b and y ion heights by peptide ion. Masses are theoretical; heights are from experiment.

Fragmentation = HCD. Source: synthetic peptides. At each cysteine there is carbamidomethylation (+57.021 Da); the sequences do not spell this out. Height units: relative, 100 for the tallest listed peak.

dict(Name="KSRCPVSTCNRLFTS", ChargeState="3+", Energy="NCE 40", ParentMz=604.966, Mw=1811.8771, peaks=[(106.050, 76, "y1"), (207.098, 48, "y2"), (315.163, 34, "b5++"), (364.697, 35, "b6++"), (372.235, 25, "b3"), (532.266, 21, "b4"), (673.824, 100, "b11++"), (728.387, 17, "b6"), (730.366, 31, "b12++"), (737.394, 36, "y6"), (803.901, 18, "b13++"), (842.898, 50, "y14++"), (897.425, 51, "y7"), (998.472, 55, "y8"), (1085.504, 76, "y9")])

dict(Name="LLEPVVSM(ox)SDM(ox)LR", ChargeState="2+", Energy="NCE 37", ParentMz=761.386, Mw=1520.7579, peaks=[(175.119, 18, "y1"), (227.175, 100, "b2"), (288.203, 8, "y2"), (356.218, 9, "b3"), (392.670, 3, "y6++"), (435.238, 17, "y3"), (436.186, 4, "y7++"), (453.271, 3, "b4"), (485.720, 3, "y8++"), (535.254, 1, "y9++"), (550.265, 6, "y4"), (583.781, 11, "y10++"), (637.297, 23, "y5"), (651.408, 1, "b6"), (784.333, 12, "y6"), (871.365, 48, "y7"), (970.433, 34, "y8"), (1069.502, 7, "y9"), (1087.534, 3, "b10"), (1166.554, 13, "y10"), (1295.597, 1, "y11")])

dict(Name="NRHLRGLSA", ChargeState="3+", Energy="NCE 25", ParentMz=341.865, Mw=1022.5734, peaks=[(177.087, 26, "y2"), (204.609, 7, "b3++"), (271.151, 4, "b2"), (339.201, 7, "b5++"), (367.712, 29, "b6++"), (377.222, 2, "y7++"), (408.210, 6, "b3"), (424.254, 83, "b7++"), (467.770, 100, "b8++"), (503.294, 5, "y5"), (616.378, 8, "y6")])

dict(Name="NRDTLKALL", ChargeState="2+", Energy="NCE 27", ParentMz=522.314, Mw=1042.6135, peaks=[(132.102, 3, "y1"), (245.186, 21, "y2"), (271.151, 2, "b2"), (316.223, 2, "y3"), (364.706, 7, "b6++"), (386.178, 3, "b3"), (400.225, 71, "b7++"), (444.318, 5, "y4"), (456.767, 100, "b8++"), (465.293, 2, "y8++"), (487.226, 3, "b4"), (600.310, 38, "b5"), (658.450, 1, "y6"), (728.405, 51, "b6"), (773.477, 1, "y7"), (799.442, 29, "b7"), (912.526, 3, "b8")])

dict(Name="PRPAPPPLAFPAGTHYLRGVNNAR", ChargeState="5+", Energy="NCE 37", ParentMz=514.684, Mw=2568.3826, peaks=[(175.119, 9, "y1"), (211.629, 11, "b4++"), (246.156, 7, "y2"), (254.161, 9, "b2"), (260.156, 49, "b5++"), (308.682, 23, "b6++"), (351.214, 4, "b3"), (357.208, 5, "b7++"), (360.199, 1, "y3"), (393.720, 1, "y7++"), (400.551, 2, "y10+++"), (413.750, 1, "b8++"), (422.251, 100, "b4"), (434.234, 1, "y11+++"), (449.269, 1, "b9++"), (450.262, 2, "y8++"), (453.241, 1, "y12+++"), (474.242, 2, "y4"), (476.920, 2, "y13+++"), (503.277, 2, "b15+++"), (509.271, 17, "y14+++"), (519.304, 11, "b5"), (531.794, 5, "y9++"), (558.294, 2, "y15+++"), (573.310, 1, "y5"), (600.323, 6, "y10++"), (616.357, 2, "b6"), (630.332, 4, "y6"), (650.847, 3, "y11++"), (679.358, 16, "y12++"), (684.369, 2, "y19+++"), (714.876, 22, "y13++"), (754.412, 3, "b15++"), (763.403, 59, "y14++"), (826.493, 1, "b8"), (836.937, 11, "y15++"), (872.456, 19, "y16++"), (897.531, 1, "b9"), (928.998, 5, "y17++"), (977.524, 2, "y18++")])

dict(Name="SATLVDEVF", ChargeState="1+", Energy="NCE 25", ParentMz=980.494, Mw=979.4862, peaks=[(260.124, 18, "b3"), (265.155, 5, "y2"), (373.208, 71, "b4"), (472.277, 67, "b5"), (587.304, 23, "b6"), (608.293, 8, "y5"), (716.346, 100, "b7"), (815.415, 69, "b8"), (822.424, 6, "y7")])

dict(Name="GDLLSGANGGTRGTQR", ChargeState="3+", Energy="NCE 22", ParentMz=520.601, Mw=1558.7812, peaks=[(173.056, 1, "b2"), (175.119, 1, "y1"), (286.140, 19, "b3"), (399.224, 10, "b4"), (473.744, 2, "y9++"), (486.256, 5, "b5"), (509.263, 5, "y10++"), (537.774, 26, "y11++"), (581.290, 100, "y12++"), (614.314, 2, "b7"), (637.832, 35, "y13++"), (694.374, 4, "y14++")])